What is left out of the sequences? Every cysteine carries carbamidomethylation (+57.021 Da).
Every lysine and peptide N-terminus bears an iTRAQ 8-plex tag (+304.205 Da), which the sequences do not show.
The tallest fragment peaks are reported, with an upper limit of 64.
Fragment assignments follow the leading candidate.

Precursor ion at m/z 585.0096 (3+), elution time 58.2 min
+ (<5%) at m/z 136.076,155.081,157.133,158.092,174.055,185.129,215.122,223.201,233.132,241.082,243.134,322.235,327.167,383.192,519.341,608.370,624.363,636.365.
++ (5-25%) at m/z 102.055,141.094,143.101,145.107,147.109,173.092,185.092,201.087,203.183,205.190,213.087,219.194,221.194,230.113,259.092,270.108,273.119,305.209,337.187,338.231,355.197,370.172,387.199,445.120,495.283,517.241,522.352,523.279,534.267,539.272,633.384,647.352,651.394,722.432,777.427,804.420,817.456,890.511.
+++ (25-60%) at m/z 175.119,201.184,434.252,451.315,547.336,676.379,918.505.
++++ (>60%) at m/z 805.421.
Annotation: {"y1 +K": 451.315, "y2 +A": 522.352, "y3 +E": 651.394, "y4 +A": 722.432, "b1 +E": 434.252, "b2 +I": 547.336, "b3 +E": 676.379, "b4 +E": 805.421, "b5 +L": 918.505, "y3-H2O": 633.384, "a2": 519.341, "a4": 777.427, "a5": 890.511, "int(LA-CO)": 157.133, "int(AE-CO)": 173.092, "int(LA)": 185.129, "int(AE)": 201.087, "int(EE-H2O)": 241.082, "int(IE)": 243.134, "int(EE)": 259.092, "E immonium": 102.055, "tag ion": 305.209}
Ranking:
- EIEELLAEAK: 99%
Mass error: -3.5 ppm
Explained intensity: 52%
Cleavages seen: 9 of 9
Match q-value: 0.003
Protein: BTB/POZ domain-containing adapter for CUL3-mediated RhoA degradation protein 3 (Kctd10, Q7TPL3)
Residues: 104-113
Observed mass: 1752.007 Da
Residues the ladder does not order: none

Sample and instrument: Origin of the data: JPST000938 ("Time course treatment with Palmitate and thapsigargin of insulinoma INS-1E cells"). Organism(s): Rattus rattus. Recorded for this sample: material: INS-1E insulinoma cells; strain: INS-1E. Digestion enzyme: trypsin. Tandem mass spectra were obtained on LTQ Orbitrap Velos by means of HCD fragmentation.